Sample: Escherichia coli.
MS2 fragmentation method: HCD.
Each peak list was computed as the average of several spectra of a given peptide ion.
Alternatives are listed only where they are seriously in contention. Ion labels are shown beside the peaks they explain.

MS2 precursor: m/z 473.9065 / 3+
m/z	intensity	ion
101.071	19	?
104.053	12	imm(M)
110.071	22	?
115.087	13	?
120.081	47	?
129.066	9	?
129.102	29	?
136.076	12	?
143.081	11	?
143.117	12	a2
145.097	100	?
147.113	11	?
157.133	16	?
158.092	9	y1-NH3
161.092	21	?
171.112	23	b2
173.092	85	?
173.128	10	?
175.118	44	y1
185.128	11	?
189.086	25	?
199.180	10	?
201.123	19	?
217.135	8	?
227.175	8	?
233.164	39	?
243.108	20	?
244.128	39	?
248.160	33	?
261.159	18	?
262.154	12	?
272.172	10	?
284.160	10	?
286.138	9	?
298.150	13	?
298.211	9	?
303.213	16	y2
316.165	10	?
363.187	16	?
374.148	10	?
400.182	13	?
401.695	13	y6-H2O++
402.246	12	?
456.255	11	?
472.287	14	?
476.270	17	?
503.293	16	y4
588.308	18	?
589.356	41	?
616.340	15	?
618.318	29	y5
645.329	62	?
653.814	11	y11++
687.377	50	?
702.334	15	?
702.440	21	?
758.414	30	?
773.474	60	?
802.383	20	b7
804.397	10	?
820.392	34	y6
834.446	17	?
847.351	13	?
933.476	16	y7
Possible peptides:
1. IGANMIW[+15.9949]DAEKR: 0.80
2. IGANM[+15.9949]IWDAEKR: 0.20
Taxon: Escherichia coli